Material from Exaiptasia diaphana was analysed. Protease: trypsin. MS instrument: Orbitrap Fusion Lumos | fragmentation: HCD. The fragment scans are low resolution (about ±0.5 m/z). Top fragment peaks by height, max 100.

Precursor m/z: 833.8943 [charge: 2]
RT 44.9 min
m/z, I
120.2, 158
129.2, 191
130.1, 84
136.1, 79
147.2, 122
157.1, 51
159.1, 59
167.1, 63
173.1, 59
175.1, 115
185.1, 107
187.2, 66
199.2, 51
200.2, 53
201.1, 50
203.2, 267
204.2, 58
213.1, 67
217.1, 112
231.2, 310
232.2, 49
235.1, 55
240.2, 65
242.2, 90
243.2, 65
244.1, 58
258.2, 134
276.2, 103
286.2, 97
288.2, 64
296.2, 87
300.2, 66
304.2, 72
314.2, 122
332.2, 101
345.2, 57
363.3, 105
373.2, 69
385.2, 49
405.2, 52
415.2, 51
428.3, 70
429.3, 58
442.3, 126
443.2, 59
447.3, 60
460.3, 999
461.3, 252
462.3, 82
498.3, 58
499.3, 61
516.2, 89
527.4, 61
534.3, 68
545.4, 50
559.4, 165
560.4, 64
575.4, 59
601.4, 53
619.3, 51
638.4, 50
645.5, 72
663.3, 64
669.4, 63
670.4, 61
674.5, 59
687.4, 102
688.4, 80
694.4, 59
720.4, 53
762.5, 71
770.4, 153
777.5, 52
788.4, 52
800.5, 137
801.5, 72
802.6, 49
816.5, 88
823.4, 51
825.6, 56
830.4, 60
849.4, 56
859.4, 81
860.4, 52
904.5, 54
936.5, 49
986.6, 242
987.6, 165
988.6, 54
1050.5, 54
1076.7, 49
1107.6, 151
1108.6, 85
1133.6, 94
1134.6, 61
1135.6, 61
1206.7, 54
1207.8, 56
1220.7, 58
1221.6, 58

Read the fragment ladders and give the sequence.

The precursor's neutral mass is 1665.774 Da, given m/z 833.8943 and charge 2+.

y series, C-terminal residue first, counted from water plus a proton (19.018):
y1 147.2: +128.2 = K/Q
y2 276.2: +129.0 = E
y3 363.3: +87.1 = S
y4 460.3: +97.0 = P
y5 559.4: +99.1 = V
y6 687.4: +128.0 = K/Q
y7 800.5: +113.1 = L/I
y? 986.6: +186.1 = a gap consistent with W, or A + D, or E + G, or S + V
y? 1133.6: +147.0 = F
y? 1220.7: +87.1 = S
From: last y ion; to: whole peptide (MH+); difference: 446.1 = an unresolved gap

We read the b series from the N-terminus, starting from a proton (1.007):
b2 231.2: +230.2 = a gap consistent with D + D, or E + T, or M + V
b3 332.2: +101.0 = T
b4 447.3: +115.1 = D
b5 534.3: +87.0 = S

From these steps alone: [230.2]TDSF[186.1]L(K/Q)VPSE(K/Q). Each L may be isoleucine.

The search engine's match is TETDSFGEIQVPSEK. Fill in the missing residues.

230.2 = TE (calculated 230.090)
186.1 = GE (calculated 186.064)
Calculated mass 1665.773 Da; observed 1665.774 Da.

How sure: very strong
Labelled peaks: y4 (460.3), b2 (231.2), a2 (203.2), y4 13C (461.3), y9 (986.6), y1-H2O (129.2), y5 (559.4), y9 13C (987.6), imm(F) (120.2), y7 (800.5), y2-H2O (258.2), y4-H2O (442.3), b3-H2O (314.2), y1 (147.2), y3 (363.3), y2 (276.2), y6 (687.4), b3 (332.2), y10 (1133.6), b5-H2O (516.2), y7 13C (801.5), a3 (304.2), b5 (534.3), b2-H2O (213.1), b6-H2O (663.3), y5 13C (560.4), y6-H2O (669.4), y10 13C (1134.6), b4 (447.3), y11 (1220.7), y3-H2O (345.2), b8-H2O (849.4), b7-H2O (720.4)